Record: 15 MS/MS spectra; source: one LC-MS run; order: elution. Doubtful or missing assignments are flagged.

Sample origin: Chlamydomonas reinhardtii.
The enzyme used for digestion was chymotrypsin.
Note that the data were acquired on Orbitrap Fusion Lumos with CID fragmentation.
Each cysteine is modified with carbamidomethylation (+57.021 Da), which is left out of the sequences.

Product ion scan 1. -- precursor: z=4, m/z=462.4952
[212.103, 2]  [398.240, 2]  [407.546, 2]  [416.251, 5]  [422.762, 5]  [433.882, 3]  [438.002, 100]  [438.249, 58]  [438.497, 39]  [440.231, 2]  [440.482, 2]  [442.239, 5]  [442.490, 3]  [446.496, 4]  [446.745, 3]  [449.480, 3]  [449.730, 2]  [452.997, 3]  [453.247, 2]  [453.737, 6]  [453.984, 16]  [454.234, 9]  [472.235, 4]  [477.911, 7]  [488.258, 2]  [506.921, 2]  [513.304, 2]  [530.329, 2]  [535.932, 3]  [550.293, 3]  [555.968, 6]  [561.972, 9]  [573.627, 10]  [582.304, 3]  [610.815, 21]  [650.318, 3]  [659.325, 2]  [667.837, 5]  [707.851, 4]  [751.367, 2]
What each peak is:
b4-H2O 398.240
y10+++ 407.546
b4 416.251
y6++ 422.762
precursor-CH4SO++++ 446.496
precursor-CH4SO++++ iso1 446.745
y12+++ 477.911
y13+++ 506.921
b5 513.304
y14+++ 535.932
b15+++ 555.968
y15+++ 573.627
y9++ 582.304
y10++ 610.815
y11-NH3++ 659.325
y11++ 667.837
y12-NH3++ 707.851
y13-NH3++ 751.367
Peptide matches:
1. KLSSPNGGM[+15.9949]DKKRLHY 0.99

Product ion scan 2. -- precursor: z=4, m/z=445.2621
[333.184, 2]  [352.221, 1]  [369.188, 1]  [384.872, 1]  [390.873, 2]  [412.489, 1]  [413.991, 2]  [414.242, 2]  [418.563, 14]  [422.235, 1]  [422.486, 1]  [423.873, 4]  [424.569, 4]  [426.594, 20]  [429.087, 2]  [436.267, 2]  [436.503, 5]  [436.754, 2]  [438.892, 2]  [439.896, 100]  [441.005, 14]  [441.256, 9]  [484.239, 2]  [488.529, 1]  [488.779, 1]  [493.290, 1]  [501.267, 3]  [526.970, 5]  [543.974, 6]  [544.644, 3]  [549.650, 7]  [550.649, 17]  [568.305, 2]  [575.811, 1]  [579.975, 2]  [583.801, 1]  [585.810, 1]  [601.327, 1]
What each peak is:
y6++ 333.184
internal EKR 414.242
y11+++ 426.594
precursor-NH3++++ 441.005
precursor-NH3++++ iso1 441.256
b5-NH3 484.239
y9-NH3++ 488.779
b9++ 493.290
b5 501.267
y14+++ 526.970
b15+++ 549.650
y15+++ 550.649
y5 568.305
Peptide matches:
1. KATAEKRVTKPELGHL 0.90

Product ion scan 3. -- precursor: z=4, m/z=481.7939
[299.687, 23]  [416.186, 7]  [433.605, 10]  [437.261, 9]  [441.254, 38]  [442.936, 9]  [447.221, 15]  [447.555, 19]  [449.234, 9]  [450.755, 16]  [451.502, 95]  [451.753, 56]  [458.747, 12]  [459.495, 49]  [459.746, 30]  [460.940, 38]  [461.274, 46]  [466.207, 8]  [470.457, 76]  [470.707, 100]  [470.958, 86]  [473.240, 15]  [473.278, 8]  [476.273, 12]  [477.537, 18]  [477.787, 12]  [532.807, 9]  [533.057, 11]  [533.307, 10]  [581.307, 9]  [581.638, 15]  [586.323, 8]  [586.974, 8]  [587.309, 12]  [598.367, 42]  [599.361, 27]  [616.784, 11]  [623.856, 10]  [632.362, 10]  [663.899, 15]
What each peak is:
y6++ 299.687
b12+++ 442.936
precursor-NH3++++ 477.537
precursor-NH3++++ iso1 477.787
y6 598.367
y17+++ 599.361
b12++ 663.899
Peptide matches:
1. KAVLITCKAKNVPIRAAA 0.60

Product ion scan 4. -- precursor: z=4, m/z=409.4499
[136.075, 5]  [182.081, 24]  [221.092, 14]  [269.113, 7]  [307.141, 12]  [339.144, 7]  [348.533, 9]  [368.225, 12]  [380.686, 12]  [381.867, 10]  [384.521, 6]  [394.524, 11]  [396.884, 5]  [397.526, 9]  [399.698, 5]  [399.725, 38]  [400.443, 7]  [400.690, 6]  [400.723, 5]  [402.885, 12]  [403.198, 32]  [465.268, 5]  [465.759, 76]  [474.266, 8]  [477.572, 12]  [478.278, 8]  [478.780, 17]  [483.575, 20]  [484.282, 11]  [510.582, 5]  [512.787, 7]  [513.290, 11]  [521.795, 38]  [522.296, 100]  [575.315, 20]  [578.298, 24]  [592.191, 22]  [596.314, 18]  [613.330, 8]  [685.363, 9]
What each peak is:
y9+++ 348.533
y8++ 465.759
y12+++ 483.575
y9-H2O++ 513.290
y9++ 522.296
b5 592.191
Peptide matches:
1. DAEM[+15.9949]ELGDADRKRL 0.60

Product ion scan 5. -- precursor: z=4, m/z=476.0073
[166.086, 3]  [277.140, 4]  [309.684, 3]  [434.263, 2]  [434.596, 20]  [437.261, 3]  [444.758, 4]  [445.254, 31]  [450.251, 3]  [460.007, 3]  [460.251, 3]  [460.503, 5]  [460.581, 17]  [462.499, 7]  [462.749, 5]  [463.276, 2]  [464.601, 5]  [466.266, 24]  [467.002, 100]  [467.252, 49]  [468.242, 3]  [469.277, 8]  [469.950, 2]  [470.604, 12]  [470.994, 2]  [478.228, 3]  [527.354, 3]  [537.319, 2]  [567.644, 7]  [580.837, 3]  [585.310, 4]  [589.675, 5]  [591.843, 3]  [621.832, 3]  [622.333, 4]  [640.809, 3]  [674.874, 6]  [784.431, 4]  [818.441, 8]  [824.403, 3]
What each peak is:
b5++ 277.140
y8++ 437.261
y13+++ 450.251
y10++ 537.319
y11++ 580.837
y13++ 674.874
Peptide matches:
1. SHNLTSTSTVGAEVTRKL 0.60

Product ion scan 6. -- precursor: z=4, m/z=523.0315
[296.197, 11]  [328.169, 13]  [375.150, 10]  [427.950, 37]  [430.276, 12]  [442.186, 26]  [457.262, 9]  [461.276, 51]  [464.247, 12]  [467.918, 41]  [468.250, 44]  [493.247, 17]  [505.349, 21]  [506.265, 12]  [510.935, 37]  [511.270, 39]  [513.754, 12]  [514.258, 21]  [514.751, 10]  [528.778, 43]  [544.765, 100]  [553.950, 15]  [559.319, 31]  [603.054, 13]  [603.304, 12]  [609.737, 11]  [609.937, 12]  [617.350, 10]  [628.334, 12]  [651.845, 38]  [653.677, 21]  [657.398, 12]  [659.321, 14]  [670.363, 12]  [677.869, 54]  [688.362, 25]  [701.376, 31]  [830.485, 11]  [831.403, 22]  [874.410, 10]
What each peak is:
y4 430.276
b13+++ 467.918
b13+++ iso1 468.250
b14+++ 510.935
b14+++ iso1 511.270
b15+++ 553.950
y5 559.319
b12++ 651.845
y6 688.362
b13++ 701.376
Peptide matches:
1. SLKVRDM[+15.9949]VTAGQVEEARAL 0.90

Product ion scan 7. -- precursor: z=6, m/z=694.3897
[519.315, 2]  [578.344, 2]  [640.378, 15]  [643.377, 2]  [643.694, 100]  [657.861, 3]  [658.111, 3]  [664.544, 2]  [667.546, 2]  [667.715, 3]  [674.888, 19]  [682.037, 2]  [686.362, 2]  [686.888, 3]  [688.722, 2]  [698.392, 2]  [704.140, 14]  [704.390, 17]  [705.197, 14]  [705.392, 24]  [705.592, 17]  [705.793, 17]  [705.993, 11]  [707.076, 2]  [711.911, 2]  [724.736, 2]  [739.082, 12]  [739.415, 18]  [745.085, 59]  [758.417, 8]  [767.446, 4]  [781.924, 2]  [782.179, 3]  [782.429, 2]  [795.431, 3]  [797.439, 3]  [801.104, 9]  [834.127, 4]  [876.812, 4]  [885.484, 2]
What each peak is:
b10++ 519.315
b6 640.378
y12++ 643.377
y18+++ 643.694
b13++ 674.888
y19+++ 682.037
y13++ 686.888
y20+++ 724.736
b22+++ 745.085
y21+++ 758.417
b15++ 767.446
y22+++ 801.104
y23+++ 834.127
y25+++ 876.812
Peptide matches:
1. LGRVVDGLARPVDGKGAVQTKDSRAIESPAPGIVARRSVY 0.90

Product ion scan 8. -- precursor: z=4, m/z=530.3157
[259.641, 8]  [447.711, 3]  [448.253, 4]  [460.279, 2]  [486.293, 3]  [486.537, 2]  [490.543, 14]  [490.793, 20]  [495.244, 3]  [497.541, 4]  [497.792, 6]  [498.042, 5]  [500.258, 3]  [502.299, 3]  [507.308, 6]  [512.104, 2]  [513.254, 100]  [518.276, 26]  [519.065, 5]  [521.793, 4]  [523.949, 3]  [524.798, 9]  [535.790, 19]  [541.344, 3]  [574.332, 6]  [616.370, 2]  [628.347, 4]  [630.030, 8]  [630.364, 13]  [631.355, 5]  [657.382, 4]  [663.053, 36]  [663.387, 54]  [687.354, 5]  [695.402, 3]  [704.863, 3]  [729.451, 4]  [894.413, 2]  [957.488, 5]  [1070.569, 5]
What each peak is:
b8++ 460.279
y9++ 486.293
b9++ 524.798
b10++ 574.332
y6 616.370
b17+++ 630.030
b17+++ iso1 630.364
b11++ 631.355
b18+++ 663.053
b18+++ iso1 663.387
b12++ 695.402
y7 729.451
Peptide matches:
1. RVRPPALEEVNKIKEGAVL 0.90

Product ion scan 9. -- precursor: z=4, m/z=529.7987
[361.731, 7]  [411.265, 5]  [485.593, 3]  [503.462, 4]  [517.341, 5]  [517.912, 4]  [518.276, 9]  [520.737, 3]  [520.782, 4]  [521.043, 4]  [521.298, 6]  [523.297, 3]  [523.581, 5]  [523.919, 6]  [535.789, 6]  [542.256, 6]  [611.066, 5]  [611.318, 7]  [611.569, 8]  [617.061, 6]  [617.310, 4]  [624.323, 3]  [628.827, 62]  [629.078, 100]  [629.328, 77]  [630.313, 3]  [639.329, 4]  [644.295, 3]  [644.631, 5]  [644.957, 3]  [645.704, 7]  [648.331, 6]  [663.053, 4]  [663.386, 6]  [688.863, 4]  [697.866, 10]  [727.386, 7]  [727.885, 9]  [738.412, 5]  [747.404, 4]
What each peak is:
b8++ 361.731
b9++ 411.265
b11++ 517.341
y9++ 542.256
y11-H2O++ 639.329
b19+++ 645.704
y11++ 648.331
y12-H2O++ 688.863
y12++ 697.866
y13++ 747.404
Peptide matches:
1. GKVPGLAVVIVGERKDSQTY 0.90

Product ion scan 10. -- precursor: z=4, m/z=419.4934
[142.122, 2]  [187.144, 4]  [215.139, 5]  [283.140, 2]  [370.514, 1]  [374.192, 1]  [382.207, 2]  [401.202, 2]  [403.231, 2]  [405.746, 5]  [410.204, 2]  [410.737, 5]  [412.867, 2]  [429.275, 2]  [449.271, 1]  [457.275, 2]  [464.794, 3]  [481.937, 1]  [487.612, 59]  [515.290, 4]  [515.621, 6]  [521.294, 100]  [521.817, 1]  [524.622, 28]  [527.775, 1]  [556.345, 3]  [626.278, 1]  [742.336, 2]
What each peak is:
a2 187.144
b2 215.139
b6++ 374.192
y7++ 429.275
y11+++ 449.271
y8++ 464.794
y12+++ 487.612
b13+++ 515.290
b13+++ iso1 515.621
y13+++ 521.294
y9++ 521.817
Peptide matches:
1. ITDRFNALEQVKKL 0.99

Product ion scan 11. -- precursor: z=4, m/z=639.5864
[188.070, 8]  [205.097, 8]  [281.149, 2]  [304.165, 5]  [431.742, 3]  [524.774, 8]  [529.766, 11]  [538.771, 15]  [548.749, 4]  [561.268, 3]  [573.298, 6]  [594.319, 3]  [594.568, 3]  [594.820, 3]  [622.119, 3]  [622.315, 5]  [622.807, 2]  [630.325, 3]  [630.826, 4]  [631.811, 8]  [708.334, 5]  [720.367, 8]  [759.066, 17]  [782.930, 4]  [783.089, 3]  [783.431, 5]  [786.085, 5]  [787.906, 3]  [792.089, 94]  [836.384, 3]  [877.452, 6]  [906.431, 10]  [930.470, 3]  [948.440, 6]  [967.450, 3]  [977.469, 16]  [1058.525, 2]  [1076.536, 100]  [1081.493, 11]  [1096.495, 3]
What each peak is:
y2 281.149
b21+++ 759.066
y14++ 782.930
y14++ iso1 783.431
b14++ 787.906
b22+++ 792.089
Peptide matches:
1. TEM[+15.9949]KESGVIVEKNLSDSKVALVY 0.60

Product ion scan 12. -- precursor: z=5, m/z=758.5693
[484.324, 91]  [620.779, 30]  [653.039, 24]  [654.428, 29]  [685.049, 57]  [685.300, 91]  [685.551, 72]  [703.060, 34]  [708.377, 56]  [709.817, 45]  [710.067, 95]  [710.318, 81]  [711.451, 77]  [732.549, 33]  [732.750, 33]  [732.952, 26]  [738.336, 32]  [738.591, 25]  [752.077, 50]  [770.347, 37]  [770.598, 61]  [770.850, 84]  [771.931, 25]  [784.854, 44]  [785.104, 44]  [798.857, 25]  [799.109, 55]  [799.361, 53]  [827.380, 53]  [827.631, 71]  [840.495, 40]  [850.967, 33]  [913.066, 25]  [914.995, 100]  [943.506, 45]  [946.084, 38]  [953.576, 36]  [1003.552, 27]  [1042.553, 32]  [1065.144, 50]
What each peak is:
y4 484.324
y6 654.428
y7 711.451
y8 840.495
b28+++ 913.066
b29+++ 946.084
y9 953.576
Peptide matches:
1. RAEAERSGRGAGGAGEAGGLADDDHDEEVLEGGLPVRL 0.60

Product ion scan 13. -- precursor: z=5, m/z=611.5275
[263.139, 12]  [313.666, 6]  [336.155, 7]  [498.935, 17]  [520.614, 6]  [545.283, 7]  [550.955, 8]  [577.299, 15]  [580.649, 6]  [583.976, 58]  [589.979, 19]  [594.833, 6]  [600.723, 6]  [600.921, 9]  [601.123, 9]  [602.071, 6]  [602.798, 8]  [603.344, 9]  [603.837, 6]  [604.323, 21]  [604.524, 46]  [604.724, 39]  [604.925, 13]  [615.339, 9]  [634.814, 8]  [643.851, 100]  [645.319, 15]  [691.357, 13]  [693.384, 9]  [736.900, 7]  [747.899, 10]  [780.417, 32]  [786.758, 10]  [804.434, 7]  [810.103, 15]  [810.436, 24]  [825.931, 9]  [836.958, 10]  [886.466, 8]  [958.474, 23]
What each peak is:
b6++ 263.139
b7++ 313.666
b15+++ 498.935
y15+++ 520.614
b18+++ 589.979
y11++ 615.339
b13++ 634.814
y12++ 643.851
b14++ 691.357
y13++ 693.384
y14++ 736.900
b15++ 747.899
y15++ 780.417
y23+++ 810.103
y23+++ iso1 810.436
b17-H2O++ 825.931
y16++ 836.958
Peptide matches:
1. GGKANPTADDVNKILSSVGVEAEAEKVNKL 0.90

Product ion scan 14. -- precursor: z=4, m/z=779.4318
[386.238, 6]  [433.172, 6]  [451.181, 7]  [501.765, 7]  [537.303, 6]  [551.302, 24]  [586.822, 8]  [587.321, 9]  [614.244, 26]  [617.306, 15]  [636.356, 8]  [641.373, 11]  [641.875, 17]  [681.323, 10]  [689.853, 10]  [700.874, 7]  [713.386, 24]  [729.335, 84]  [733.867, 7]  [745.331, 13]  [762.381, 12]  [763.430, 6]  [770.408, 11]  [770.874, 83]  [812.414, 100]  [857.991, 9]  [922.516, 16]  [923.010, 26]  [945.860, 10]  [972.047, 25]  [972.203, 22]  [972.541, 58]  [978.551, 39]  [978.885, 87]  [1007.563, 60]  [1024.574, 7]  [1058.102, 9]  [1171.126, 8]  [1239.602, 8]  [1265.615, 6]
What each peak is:
b4 386.238
b9++ 501.765
b10++ 551.302
b11++ 586.822
b11++ iso1 587.321
b12++ 636.356
b13++ 700.874
y15++ 857.991
y16++ 922.516
y16++ iso1 923.010
y17++ 972.047
y26+++ 972.203
y26+++ iso1 972.541
b27+++ 978.551
b27+++ iso1 978.885
y18++ 1007.563
Peptide matches:
1. TVGKPYLENVAVEAEVIEELRGPKVIVY 0.90

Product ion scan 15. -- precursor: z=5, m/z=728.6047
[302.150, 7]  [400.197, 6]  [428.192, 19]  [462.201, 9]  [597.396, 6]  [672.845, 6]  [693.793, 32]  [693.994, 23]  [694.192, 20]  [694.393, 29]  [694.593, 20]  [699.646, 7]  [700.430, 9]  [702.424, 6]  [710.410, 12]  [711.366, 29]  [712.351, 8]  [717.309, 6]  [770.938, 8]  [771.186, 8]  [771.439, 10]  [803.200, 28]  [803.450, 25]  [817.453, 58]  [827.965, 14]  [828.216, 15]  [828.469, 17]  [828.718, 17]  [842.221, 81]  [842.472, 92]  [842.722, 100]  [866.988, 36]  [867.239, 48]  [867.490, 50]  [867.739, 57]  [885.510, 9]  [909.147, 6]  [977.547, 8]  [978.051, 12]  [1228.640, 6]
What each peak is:
y33^5 693.793
y33^5 iso1 693.994
y33^5 iso2 694.192
y33^5 iso3 694.393
y7 702.424
b16++ 827.965
y16++ 828.469
b26+++ 909.147
Peptide matches:
1. SSVGVEAEAEKVNKLISELEGKNLAEVIAAGRSKL 0.60